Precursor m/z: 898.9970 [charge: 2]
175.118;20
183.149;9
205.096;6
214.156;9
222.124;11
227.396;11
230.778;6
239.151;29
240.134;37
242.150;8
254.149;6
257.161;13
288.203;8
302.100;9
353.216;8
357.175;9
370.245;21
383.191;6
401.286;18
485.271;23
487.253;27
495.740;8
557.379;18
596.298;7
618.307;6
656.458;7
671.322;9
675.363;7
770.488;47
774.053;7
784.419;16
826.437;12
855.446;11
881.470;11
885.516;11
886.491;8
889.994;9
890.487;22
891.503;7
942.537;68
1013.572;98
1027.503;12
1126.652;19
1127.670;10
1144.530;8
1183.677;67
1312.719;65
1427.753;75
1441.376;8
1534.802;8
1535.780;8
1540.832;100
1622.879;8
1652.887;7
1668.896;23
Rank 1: KQLDEGLAGDNVGVLLR [99%]
Elemental formula: C77H133N23O26 | Monoisotopic mass: 1795.9792 Da | Intensity explained: 82% | From protein: Elongation factor Tu (tuf, Q04N79) | Precursor neutral mass: 1795.979 Da | Order taken from the database: N11-V12, G13-V14
Peak annotations: 175.118 is y1 | 214.156 is internal QL-CO | 239.151 is b2-H2O | 240.134 is b2-NH3 | 242.150 is internal QL | 257.161 is b2 | 288.203 is y2 | 302.100 is internal DEG | 353.216 is b3-NH3 | 357.175 is internal QLD | 370.245 is b3 | 401.286 is y3 | 485.271 is b4 | 557.379 is y5 | 596.298 is b5-H2O | 770.488 is y7 | 784.419 is b7 | 826.437 is y16-NH3^2 | 855.446 is b8 | 885.516 is y8 | 889.994 is prec-H2O^2 | 890.487 is prec-NH3^2 | 942.537 is y9 | 1013.572 is y10 | 1027.503 is b10 | 1126.652 is y11 | 1183.677 is y12 | 1312.719 is y13 | 1427.753 is y14 | 1540.832 is y15 | 1622.879 is b16 | 1668.896 is y16

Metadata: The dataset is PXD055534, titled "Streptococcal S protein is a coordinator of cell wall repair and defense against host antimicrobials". The sample was taken from Streptococcus pneumoniae D39. The study examines how the conserved streptococcal S protein (Ess) coordinates cell wall repair and modification in Streptococcus pneumoniae. Proteins interacting with the S protein were identified by GFP-Trap pull-down of a GFP-Ess fusion strain compared with a strain expressing GFP alone as a negative control, followed by LC-MS/MS. Experimental condition: strain: D39; material: cell lysate; medium: C+Y medium; time: exponential phase (OD600 0.2); extract: GFP-Trap pull-down. The proteins underwent trypsin digestion. Run on Orbitrap Exploris 480.